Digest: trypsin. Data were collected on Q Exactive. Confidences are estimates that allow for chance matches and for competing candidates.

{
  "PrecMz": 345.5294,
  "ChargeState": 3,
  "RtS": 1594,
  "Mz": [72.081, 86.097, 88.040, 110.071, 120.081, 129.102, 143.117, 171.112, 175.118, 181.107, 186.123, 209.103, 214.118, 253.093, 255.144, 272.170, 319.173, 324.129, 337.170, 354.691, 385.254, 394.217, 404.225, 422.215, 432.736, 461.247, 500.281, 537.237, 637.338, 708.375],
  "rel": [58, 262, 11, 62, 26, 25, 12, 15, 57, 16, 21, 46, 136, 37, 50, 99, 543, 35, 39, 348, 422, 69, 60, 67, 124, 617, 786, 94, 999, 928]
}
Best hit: IGGVAHDLPR
Chance of being right: 0.99
Next best: none
Theoretical neutral mass: 1033.5669 Da; Explained intensity: 94%; Bonds covered: 9 of 9; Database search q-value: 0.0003
Fragment annotation:
ion	m/z
immonium V	72.08
immonium L/I	86.10
immonium D	88.04
immonium H	110.07
a2+	143.12
b2+	171.11
y1+	175.12
int(AH-CO)	181.11
int(AH)	209.10
int(GGV)	214.12
int(HD)	253.09
y2-NH3+	255.14
y2+	272.17
y5++	319.17
int(AHD)	324.13
y6++	354.69
y3+	385.25
y7++	404.23
y8++	432.74
y9++	461.25
y4+	500.28
y5+	637.34
y6+	708.38